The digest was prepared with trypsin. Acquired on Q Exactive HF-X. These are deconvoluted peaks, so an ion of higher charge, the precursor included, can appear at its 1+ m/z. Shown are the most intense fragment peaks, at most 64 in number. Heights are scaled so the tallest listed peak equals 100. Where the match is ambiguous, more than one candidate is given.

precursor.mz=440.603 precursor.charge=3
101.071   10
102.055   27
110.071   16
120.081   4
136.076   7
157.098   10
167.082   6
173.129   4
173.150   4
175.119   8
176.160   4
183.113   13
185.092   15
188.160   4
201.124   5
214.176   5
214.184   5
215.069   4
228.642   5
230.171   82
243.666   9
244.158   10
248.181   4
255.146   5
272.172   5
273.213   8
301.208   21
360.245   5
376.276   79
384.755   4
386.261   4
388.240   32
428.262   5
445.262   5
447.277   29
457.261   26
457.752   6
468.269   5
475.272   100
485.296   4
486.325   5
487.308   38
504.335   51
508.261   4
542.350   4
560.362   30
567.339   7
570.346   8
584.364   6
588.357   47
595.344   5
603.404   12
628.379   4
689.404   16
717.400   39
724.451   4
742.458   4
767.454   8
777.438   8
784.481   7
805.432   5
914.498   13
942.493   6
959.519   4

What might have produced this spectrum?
{"(tmt)-ASSLEVQK(tmt)": "99%"}

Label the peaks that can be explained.
| m/z | ion |
|---|---|
| 101.071 | imm Q |
| 102.055 | imm E |
| 173.129 | int SL-28 |
| 183.113 | int SL-18 |
| 201.124 | int SL |
| 230.171 | whole tag |
| 244.158 | y2-17^2 |
| 273.213 | a1 |
| 301.208 | b1 |
| 360.245 | a2 |
| 376.276 | y1 |
| 388.240 | b2 |
| 447.277 | a3 |
| 457.261 | b3-18 |
| 475.272 | b3 |
| 486.325 | y2-18 |
| 487.308 | y2-17 |
| 504.335 | y2 |
| 560.362 | a4 |
| 570.346 | b4-18 |
| 588.357 | b4 |
| 603.404 | y3 |
| 689.404 | a5 |
| 717.400 | b5 |

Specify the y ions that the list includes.
y1, y2 and y3.

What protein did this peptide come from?
Protein CIP2A (CIP2A, Q8TCG1), residues 850 to 857.